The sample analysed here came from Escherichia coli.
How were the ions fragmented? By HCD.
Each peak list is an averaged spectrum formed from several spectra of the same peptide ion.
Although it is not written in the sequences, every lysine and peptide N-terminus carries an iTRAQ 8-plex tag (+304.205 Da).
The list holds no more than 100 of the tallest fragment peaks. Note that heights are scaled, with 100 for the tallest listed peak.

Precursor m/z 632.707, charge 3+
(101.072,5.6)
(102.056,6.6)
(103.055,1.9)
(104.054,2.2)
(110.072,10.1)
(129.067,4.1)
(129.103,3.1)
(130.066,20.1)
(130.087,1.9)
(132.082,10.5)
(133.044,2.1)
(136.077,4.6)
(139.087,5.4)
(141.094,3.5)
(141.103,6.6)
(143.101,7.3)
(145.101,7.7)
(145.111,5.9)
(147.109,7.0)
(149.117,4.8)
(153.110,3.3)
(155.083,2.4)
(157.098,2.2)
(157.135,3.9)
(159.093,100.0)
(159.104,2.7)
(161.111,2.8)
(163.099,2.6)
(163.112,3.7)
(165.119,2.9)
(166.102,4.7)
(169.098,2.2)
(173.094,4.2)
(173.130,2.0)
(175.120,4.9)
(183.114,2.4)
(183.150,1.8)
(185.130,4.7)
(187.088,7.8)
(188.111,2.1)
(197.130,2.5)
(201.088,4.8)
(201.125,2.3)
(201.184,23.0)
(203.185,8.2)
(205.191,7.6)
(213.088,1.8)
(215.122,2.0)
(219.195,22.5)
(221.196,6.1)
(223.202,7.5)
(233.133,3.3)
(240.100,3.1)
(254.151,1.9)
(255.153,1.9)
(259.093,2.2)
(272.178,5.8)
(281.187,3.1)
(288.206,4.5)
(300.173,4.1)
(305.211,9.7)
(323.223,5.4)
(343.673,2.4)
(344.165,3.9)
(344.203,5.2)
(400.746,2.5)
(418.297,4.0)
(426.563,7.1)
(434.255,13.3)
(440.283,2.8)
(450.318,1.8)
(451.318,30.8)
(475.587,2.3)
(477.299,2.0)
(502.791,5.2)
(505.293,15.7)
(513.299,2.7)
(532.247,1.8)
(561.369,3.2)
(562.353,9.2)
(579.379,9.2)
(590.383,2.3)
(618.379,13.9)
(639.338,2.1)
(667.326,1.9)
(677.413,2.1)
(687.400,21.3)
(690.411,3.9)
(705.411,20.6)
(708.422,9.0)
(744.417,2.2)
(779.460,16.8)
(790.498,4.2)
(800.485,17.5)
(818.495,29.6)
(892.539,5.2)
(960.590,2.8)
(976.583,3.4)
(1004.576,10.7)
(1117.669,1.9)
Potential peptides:
#1 EALSLWLAEQK [99%]
Theoretical neutral mass: 1895.0978 Da; Intensity explained: 56%; Bonds covered: 10 of 10; From protein: Uncharacterized protein YebG (yebG, P0ACY9); Species: Escherichia coli; Order not fixed by the main ion series: none
Fragment annotation: 101.072 [imm(Q)], 102.056 [imm(E)], 157.135 [internal-AL-CO], 159.093 [imm(W)], 173.094 [internal-AE-CO], 173.130 [internal-LS-CO], 183.114 [internal-LS-H2O], 185.130 [internal-AL], 201.088 [internal-AE], 201.125 [internal-LS], 272.178 [internal-LW-CO], 300.173 [internal-LW], 305.211 [whole tag], 434.255 [b1], 451.318 [y1], 477.299 [a2], 505.293 [b2], 561.369 [y2-H2O], 562.353 [y2-NH3], 579.379 [y2], 590.383 [a3], 618.379 [b3], 677.413 [a4], 687.400 [b4-H2O], 690.411 [y3-H2O], 705.411 [b4], 708.422 [y3], 779.460 [y4], 790.498 [a5], 800.485 [b5-H2O], 818.495 [b5], 892.539 [y5], 976.583 [a6], 1004.576 [b6], 1117.669 [b7]